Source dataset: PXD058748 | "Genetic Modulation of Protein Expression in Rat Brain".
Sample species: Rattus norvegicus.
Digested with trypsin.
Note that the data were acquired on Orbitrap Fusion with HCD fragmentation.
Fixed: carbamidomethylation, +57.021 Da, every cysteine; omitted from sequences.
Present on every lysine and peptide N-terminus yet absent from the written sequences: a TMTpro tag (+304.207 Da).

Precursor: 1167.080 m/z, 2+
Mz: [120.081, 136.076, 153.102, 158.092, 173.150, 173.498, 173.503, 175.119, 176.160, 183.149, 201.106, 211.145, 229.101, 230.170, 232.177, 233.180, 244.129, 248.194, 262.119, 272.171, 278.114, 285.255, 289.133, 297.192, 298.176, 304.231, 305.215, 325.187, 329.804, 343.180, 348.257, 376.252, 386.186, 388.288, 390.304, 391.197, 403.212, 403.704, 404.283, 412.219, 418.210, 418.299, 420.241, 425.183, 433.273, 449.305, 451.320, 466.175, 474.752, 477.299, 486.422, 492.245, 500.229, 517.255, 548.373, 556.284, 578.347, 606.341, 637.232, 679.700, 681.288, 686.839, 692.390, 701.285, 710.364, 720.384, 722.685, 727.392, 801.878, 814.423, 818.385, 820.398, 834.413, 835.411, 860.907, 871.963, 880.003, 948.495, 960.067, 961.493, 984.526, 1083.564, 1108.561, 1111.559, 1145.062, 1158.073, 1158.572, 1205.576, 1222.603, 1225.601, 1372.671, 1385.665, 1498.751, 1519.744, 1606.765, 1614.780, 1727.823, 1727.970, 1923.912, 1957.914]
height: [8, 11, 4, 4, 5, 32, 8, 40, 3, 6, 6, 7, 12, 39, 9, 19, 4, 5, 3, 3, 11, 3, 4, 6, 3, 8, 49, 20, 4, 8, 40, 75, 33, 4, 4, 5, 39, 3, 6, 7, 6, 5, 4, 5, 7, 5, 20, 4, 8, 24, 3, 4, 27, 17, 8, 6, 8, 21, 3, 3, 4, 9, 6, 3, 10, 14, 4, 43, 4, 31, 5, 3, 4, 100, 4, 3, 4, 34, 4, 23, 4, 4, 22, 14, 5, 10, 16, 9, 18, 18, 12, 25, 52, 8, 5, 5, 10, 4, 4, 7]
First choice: ATENDIYNFFSPLNPMR
Certainty: very high, 99%
Modifications: only the fixed ones | Intensity explained: 75% | Bonds covered: 14 of 16 | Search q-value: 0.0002 | Protein: Heterogeneous nuclear ribonucleoprotein H2 (Hnrnph2, Q6AY09) | Location: 300-316 | Taxon: Rattus norvegicus | Precursor neutral mass: 2332.145 Da | Order not shown by the fragments: P12-L13, P15-M16
Annotation: 120.081 -> immonium F | 136.076 -> immonium Y | 158.092 -> y1-NH3 | 175.119 -> y1 | 183.149 -> int. PL-CO | 201.106 -> int. PM-CO | 211.145 -> int. PL | 229.101 -> int. PM | 262.119 -> int. NF | 278.114 -> int. YN | 289.133 -> y2-NH3 | 298.176 -> int. SPL | 305.215 -> intact tag | 325.187 -> int. PLN | 348.257 -> a1 | 376.252 -> b1 | 386.186 -> y3-NH3 | 391.197 -> int. IYN | 403.212 -> y3 | 412.219 -> int. SPLN | 425.183 -> int. YNF | 449.305 -> a2 | 477.299 -> b2 | 500.229 -> y4-NH3 | 517.255 -> y4 | 578.347 -> a3 | 606.341 -> b3 | 692.390 -> a4 | 710.364 -> y6-NH3 | 720.384 -> b4 | 727.392 -> y6 | 814.423 -> y7 | 818.385 -> b5-NH3 | 835.411 -> b5 | 948.495 -> b6 | 961.493 -> y8 | 1083.564 -> a7 | 1108.561 -> y9 | 1111.559 -> b7 | 1158.073 -> p-H2O++ | 1158.572 -> p-NH3++ | 1205.576 -> y10-NH3 | 1222.603 -> y10 | 1225.601 -> b8 | 1372.671 -> b9 | 1385.665 -> y11 | 1498.751 -> y12 | 1519.744 -> b10 | 1606.765 -> b11 | 1727.823 -> y14 | 1957.914 -> y16